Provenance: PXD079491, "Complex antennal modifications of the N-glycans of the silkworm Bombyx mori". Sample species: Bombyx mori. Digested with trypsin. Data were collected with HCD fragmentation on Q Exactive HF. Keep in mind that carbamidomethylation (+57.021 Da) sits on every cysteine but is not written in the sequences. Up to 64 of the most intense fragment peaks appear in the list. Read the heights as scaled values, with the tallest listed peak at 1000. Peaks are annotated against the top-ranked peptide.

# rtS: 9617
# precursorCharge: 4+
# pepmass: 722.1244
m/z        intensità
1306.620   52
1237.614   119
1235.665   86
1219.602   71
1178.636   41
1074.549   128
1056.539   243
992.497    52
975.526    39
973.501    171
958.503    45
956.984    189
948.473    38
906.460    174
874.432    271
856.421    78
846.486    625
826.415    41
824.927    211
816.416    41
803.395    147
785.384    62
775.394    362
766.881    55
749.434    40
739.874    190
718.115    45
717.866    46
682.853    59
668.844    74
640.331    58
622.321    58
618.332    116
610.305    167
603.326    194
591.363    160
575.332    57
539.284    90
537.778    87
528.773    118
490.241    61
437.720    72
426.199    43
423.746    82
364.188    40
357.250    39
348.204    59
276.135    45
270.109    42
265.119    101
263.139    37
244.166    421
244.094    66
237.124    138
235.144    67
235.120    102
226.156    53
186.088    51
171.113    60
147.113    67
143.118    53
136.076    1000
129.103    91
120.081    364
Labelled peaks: 120.081: immonium F, 129.103: y1-H2O, 136.076: immonium Y, 143.118: a2, 147.113: y1, 171.113: b2, 186.088: internal-AN, 226.156: y2-H2O, 235.120: internal-PH, 235.144: internal-YV-CO, 237.124: internal-TY-CO, 244.094: internal-NE, 244.166: y2, 263.139: internal-YV, 265.119: internal-TY, 270.109: internal-GPD, 276.135: internal-FQ, 348.204: internal-PHI, 357.250: y3, 364.188: internal-VTY, 423.746: y8^2, 490.241: internal-PSAPH, 539.284: b6, 591.363: y5, 603.326: internal-PSAPHI, 618.332: y12^2, 622.321: b7-H2O, 640.331: b7, 682.853: y13^2, 717.866: precursor-NH3^4, 718.115: precursor-NH3^4 iso1, 739.874: y14^2, 749.434: y7, 766.881: y15-NH3^2, 775.394: y15^2, 785.384: b8-H2O, 803.395: b8, 816.416: y16-NH3^2, 824.927: y16^2, 846.486: y8, 856.421: b9-H2O, 874.432: b9, 906.460: y17^2, 948.473: y18-NH3^2, 956.984: y18^2, 973.501: b10, 1056.539: b11-H2O, 1074.549: b11, 1178.636: y11, 1219.602: b12-H2O, 1235.665: y12, 1237.614: b12
Potential peptides:
- IGPDGVTYAVTYVANEGGFQPSAPHIPK (confidence 0.99)
Molecular formula: C132H197N33O40; Explained intensity: 89%; Cleavages seen: 19 of 27; Species: Bombyx mori; Neutral mass: 2884.468 Da; Cleavage: one end was not made by the enzyme; Order taken from the database: I1-G2, P3-V6, G18-Q20, S22-A23, P24-H25